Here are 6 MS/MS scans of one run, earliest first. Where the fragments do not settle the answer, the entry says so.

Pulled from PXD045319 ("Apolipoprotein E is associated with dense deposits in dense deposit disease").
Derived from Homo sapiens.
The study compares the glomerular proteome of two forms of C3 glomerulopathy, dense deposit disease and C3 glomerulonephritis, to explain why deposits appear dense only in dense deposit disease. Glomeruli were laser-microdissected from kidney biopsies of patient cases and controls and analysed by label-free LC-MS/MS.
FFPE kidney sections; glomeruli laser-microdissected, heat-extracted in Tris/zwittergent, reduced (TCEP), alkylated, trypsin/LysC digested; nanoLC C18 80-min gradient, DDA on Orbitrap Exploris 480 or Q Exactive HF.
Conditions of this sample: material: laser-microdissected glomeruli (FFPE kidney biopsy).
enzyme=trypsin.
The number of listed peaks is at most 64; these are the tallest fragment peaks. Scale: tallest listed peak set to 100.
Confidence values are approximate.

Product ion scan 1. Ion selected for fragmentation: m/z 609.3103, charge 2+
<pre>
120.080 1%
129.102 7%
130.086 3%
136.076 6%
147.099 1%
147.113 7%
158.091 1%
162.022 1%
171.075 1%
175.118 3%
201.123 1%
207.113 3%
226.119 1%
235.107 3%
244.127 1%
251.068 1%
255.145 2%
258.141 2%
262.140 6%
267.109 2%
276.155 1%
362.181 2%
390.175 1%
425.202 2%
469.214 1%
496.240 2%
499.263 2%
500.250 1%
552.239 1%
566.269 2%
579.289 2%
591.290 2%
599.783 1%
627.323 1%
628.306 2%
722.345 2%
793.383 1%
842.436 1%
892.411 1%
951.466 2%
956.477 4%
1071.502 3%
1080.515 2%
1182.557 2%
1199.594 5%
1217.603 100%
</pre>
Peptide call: RQVDQ(+0.98)LTNDK
Match confidence: doubtful, 15%
Competing matches: RQ(+0.98)VDQLTNDK - doubtful, 10%; RQVDQLTN(+0.98)DK - doubtful, 10%
Same sequence; the site is what is uncertain.
Fragment assignments under the best match: 1217.60 precursor+, 147.11 y1+, 129.10 y1-H2O+, 262.14 y2+, 956.48 b8+, 1071.50 b9+, 130.09 y1-NH3+, 628.31 b5+, 499.26 b4+, 244.13 y2-H2O+, 842.44 b7+

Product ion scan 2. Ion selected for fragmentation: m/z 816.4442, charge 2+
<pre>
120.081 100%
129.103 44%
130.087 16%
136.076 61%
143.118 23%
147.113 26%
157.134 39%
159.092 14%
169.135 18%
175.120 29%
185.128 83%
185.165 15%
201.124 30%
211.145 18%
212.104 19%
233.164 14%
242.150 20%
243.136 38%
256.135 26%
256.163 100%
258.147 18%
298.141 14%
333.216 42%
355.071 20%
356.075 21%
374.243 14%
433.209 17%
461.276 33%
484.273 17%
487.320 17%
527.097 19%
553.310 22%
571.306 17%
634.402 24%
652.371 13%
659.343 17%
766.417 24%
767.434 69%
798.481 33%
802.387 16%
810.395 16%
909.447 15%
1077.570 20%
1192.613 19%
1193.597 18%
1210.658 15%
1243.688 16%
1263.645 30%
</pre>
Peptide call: LAALADQ(+0.98)WQFLVQK
Match confidence: tentative, 60%
Competing matches: LAALADQWQ(+0.98)FLVQK - tentative, 40%
Same sequence; the site is what is uncertain.
Fragment assignments under the best match: 120.08 imm(F), 256.16 b3+, 185.13 b2+, 129.10 y1-H2O+, 157.13 a2+, 1263.65 y10+, 147.11 y1+, 634.40 y5+, 1077.57 y8+, 1192.61 y9+, 258.15 y2-NH3+, 487.32 y4+, 130.09 y1-NH3+, 374.24 y3+, 159.09 imm(W)

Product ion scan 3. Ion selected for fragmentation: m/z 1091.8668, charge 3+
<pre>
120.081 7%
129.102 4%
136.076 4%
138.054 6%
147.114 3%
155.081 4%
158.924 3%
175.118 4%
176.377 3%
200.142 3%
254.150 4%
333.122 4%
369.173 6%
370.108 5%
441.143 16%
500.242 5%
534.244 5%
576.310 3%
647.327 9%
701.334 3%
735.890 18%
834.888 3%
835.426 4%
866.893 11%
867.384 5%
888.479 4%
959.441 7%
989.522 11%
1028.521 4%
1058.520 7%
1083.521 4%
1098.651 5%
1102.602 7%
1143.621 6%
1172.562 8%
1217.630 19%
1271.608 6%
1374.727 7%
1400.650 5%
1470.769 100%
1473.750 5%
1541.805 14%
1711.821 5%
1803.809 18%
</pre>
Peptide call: DLRN(+0.98)VSTGDVNVEM(+15.99)NAAPGVDLTQLLNNMR
Match confidence: fairly confident, 90%
Fragment assignments: 1470.77 y13+, 1217.63 y10+, 735.89 y13++, 1803.81 b17+, 1541.81 y14+, 989.52 y8+, 866.89 b16++, 647.33 y5+, 1172.56 b11+, 1102.60 y9+, 959.44 b9+, 1058.52 b10+, 369.17 internal-PGVD, 1271.61 b12+, 1400.65 b13+, 534.24 y4+, 500.24 b4+, 254.15 internal-PGV, 155.08 internal-PG, 888.48 y7+, 175.12 y1+, 333.12 internal-M(+15.99)NA

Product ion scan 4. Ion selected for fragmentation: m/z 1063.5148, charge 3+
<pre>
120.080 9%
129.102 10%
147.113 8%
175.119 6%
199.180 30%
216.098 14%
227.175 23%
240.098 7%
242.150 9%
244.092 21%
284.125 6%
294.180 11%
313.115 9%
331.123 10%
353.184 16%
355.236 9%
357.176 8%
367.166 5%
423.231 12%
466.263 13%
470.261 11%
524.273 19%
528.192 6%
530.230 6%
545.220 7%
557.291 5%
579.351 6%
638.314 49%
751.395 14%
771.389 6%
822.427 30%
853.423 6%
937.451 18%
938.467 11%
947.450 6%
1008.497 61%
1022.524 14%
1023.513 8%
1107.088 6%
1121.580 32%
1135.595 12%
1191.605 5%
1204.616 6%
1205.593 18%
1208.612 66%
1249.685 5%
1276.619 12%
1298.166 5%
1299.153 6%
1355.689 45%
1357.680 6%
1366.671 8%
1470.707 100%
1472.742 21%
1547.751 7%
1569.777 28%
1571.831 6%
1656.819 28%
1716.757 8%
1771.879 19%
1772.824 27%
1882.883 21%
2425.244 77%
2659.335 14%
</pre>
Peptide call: NTDQASM(+15.99)PDNTAAQK(+27.99)VSHLLGINVTDFTR
Match confidence: doubtful, 20%
Competing matches: NTDQASM(+15.99)PDNT(+27.99)AAQKVSHLLGINVTDFTR - doubtful, 5%
Same sequence; the site is what is uncertain.
Fragment assignments under the best match: 2425.24 y22+, 2659.34 y24+, 216.10 b2+, 1022.52 y9+, 1135.60 y10+, 423.23 y3+, 331.12 b3+, 120.08 imm(F), 313.12 b3-H2O+, 1716.76 b16+, 1571.83 y14+, 1107.09 y20++, 175.12 y1+, 530.23 b5+, 1204.62 y22-NH3++

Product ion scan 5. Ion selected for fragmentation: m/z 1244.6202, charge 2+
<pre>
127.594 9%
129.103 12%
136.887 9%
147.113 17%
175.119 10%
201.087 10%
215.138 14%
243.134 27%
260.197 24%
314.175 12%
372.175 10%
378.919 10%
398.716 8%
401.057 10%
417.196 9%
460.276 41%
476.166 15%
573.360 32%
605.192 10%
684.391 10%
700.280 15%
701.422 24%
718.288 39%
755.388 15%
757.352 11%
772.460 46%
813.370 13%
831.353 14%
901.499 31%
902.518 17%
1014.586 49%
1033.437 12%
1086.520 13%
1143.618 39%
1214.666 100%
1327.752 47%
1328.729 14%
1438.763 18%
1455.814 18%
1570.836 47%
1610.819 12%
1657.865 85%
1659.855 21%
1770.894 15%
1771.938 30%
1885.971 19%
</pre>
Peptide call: LEGDSTDLSDQIAELQ(+0.98)AQIAELK
Match confidence: confident, 99%
Fragment assignments: 1214.67 y11+, 1657.87 y15+, 1014.59 y9+, 1327.75 y12+, 1570.84 y14+, 772.46 y7+, 460.28 y4+, 1143.62 y10+, 718.29 b7+, 573.36 y5+, 901.50 y8+, 243.13 b2+, 701.42 y6+, 260.20 y2+, 1885.97 y17+, 1455.81 y13+, 1438.76 y13-NH3+, 147.11 y1+, 700.28 b7-H2O+, 215.14 a2+, 813.37 b8-H2O+, 1086.52 y20-NH3++, 1033.44 b10+, 129.10 y1-H2O+, 372.18 internal-ELQ(+0.98), 684.39 y6-NH3+, 201.09 internal-AE, 417.20 internal-STDL

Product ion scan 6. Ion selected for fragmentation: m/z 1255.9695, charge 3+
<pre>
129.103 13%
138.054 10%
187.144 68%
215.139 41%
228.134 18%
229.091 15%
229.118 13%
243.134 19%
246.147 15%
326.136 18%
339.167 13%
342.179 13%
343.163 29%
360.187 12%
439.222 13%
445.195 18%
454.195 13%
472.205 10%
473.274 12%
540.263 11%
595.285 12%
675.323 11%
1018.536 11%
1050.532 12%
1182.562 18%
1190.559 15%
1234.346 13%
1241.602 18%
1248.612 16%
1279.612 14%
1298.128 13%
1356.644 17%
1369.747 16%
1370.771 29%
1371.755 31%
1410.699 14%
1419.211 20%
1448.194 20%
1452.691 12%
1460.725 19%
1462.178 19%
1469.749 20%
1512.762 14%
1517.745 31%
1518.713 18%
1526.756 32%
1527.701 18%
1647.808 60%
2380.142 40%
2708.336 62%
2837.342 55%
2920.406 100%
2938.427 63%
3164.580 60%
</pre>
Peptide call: unassigned